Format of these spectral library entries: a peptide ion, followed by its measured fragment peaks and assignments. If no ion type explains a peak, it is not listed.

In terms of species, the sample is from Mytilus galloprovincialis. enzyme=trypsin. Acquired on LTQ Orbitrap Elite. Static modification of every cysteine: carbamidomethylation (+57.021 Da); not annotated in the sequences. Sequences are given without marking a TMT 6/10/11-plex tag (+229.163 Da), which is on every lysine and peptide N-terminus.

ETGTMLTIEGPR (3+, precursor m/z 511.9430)
104.053 | 25 <immonium M> / 230.170 | 35 <intact tag> / 329.193 | 37 <y3+> / 458.234 | 41 <y4+> / 571.319 | 32 <y5+> / 590.335 | 43 <a4+>
600.318 | 35 <b4-H2O+> / 618.331 | 100 <b4+> / 672.367 | 44 <y6+> / 749.370 | 54 <b5+>
Certainty: near certain, 99%

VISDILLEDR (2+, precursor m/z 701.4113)
175.119 | 61 <y1+> / 230.170 | 58 <intact tag> / 290.146 | 27 <y2+> / 301.243 | 22 <a1+> / 316.150 | 24 <int ISD> / 329.238 | 32 <b1+>
442.324 | 13 <b2+> / 644.381 | 100 <b4+> / 757.464 | 58 <b5+> / 758.438 | 56 <y6+> / 870.546 | 48 <b6+> / 960.497 | 17 <y8+>
1073.579 | 59 <y9+>
Certainty: near certain, 99%

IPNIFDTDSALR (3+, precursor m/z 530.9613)
120.081 | 100 <immonium F> / 230.170 | 22 <intact tag> / 315.261 | 39 <a1+> / 343.254 | 55 <b1+> / 359.241 | 24 <y3+> / 554.351 | 72 <b3+>
662.343 | 23 <y6+> / 667.432 | 31 <b4+> / 777.374 | 23 <y7+>
Certainty: near certain, 99%